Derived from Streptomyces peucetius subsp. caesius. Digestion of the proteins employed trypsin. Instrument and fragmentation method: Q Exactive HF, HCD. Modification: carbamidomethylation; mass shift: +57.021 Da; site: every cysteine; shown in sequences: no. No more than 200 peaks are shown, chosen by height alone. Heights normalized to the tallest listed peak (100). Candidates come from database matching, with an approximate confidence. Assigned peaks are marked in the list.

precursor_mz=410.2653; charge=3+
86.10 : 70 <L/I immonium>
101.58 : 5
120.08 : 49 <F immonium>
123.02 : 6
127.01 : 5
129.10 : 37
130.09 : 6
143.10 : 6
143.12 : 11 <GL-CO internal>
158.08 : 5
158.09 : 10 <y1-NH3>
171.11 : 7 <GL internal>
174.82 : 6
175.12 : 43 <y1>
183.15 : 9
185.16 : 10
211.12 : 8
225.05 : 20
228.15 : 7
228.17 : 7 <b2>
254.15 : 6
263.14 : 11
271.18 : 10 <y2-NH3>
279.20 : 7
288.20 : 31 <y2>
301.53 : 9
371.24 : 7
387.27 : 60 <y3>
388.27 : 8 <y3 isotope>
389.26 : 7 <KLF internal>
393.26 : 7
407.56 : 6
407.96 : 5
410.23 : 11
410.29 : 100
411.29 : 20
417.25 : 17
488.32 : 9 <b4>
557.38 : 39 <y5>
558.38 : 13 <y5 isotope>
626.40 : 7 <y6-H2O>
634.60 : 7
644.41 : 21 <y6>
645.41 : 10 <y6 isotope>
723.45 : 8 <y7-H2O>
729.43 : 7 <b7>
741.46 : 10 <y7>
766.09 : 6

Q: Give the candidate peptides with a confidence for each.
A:
1. VKLFPSGLVIR: 0.98